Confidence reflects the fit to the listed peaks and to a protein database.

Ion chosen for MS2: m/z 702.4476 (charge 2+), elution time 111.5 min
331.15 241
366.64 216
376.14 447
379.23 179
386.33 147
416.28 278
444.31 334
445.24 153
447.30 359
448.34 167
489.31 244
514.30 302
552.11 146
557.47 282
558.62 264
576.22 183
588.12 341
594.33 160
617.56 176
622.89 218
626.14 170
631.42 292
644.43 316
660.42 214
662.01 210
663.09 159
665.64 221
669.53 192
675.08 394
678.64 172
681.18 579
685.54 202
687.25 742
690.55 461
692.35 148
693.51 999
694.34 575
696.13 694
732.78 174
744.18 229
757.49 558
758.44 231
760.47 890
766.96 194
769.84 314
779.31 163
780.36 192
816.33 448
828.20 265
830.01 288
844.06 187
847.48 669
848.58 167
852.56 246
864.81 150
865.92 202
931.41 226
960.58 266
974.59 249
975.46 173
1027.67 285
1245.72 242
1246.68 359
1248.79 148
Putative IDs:
  [+229.1629]-TLLSPSSIK[+229.1629]: 99%
Precursor mass error: +0.4 ppm
Matched intensity: 27%
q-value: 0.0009
Organism: Homo sapiens
Precursor neutral mass: 1402.881 Da
Identified fragments:
b1	331.15
y1	376.14
a2	416.28
b2	444.31
y2	489.31
b3	557.47
b4	644.43
prec-18^2+	693.51
y5	760.47
y6	847.48
y6 iso1	848.58
y7	960.58

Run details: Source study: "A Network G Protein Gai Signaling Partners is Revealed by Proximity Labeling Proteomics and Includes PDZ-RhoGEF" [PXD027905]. Sample origin: Homo sapiens. Reduction with DTT, chloroacetamide alkylation, trypsin digestion, C18 desalting, TMT10plex labeling, pooled, high-pH reversed-phase fractionation into 8 fractions; nano-LC C18 50 cm, Orbitrap Fusion, multinotch SPS-MS3 quantitation. Digestion was done with trypsin. Data were collected with CID fragmentation on Orbitrap Fusion. Fragments were measured at unit resolution, so match them within 0.5 m/z.